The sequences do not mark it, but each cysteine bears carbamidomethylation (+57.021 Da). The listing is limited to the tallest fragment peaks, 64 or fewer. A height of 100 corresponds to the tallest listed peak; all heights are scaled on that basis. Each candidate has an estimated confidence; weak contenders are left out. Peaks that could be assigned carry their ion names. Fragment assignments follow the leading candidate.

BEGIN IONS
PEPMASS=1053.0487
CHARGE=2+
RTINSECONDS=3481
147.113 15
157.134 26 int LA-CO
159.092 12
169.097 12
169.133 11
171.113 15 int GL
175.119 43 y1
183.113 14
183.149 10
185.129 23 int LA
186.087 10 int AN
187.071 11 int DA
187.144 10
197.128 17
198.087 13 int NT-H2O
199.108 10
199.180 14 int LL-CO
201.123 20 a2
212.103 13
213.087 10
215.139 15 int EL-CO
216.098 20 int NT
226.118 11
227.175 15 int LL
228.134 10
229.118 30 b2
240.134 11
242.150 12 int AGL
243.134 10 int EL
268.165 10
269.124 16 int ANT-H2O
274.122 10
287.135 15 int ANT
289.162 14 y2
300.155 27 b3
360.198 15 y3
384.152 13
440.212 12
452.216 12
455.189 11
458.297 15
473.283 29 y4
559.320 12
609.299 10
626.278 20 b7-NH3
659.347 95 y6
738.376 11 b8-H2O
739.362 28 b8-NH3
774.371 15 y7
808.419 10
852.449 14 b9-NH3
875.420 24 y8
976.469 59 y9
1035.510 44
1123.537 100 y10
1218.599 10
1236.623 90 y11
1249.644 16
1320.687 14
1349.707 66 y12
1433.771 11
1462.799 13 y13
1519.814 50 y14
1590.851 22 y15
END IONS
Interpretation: LDANTAGLLLFTTDGELANR
Reliability: 0.99
Monoisotopic mass: 2104.0800 Da; Share of listed intensity explained: 73%; Bonds covered: 16 of 19; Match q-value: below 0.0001; Source protein: Pseudouridine synthase (rluB, B6EJI1); Location: 108-127; Taxon: Aliivibrio salmonicida; Precursor neutral mass: 2104.083 Da

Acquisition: Source organism: Aliivibrio salmonicida LFI1238. Conditions of this sample: strain: LFI1238; medium: minimal medium with 1% beta-chitin as sole carbon source; time: mid-exponential phase. The protease used was trypsin. These are HCD spectra acquired on Q Exactive.